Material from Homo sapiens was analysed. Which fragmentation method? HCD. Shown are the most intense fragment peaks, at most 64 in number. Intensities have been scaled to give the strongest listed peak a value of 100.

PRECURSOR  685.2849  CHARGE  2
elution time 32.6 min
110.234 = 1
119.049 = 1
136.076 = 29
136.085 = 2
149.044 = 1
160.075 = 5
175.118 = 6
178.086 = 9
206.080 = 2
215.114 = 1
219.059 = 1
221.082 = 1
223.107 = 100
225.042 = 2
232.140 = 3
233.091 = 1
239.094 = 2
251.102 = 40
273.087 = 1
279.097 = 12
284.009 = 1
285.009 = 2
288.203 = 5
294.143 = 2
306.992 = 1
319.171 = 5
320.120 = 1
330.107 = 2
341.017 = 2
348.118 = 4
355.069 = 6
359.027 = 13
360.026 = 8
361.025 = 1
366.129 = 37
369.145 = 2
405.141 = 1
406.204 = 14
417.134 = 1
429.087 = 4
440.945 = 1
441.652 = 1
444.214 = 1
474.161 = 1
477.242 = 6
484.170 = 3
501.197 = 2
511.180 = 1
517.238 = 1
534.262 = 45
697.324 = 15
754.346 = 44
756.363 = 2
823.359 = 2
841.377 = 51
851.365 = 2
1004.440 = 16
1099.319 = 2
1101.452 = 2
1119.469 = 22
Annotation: y1 +R (175.118); y2 +G (232.140); y3 +S (319.171); y4 +S (406.204); y5 +A (477.242); y6 +G (534.262); y7 +Y (697.324); y8 +G (754.346); y9 +S (841.377); y10 +Y (1004.440); y11 +D (1119.469); b2 +SY (251.102); b3 +D (366.129); y2-NH3 (215.114); y6-NH3 (517.238); y9-H2O (823.359); y11-H2O (1101.452); b2-H2O (233.091); b3-H2O (348.118); b4-H2O (511.180); a2 (223.107); int(YD) (279.097); Y immonium (136.076)
Proposed peptide: SYDYSGYGASSGR
Posterior probability: 0.99
Modified residues: none; Elemental formula: C58H80N16O23; Theoretical neutral mass: 1368.5582 Da; From protein: Alpha/beta hydrolase domain-containing protein 17A (ABHD17A, Q96GS6); Neutral mass: 1368.555 Da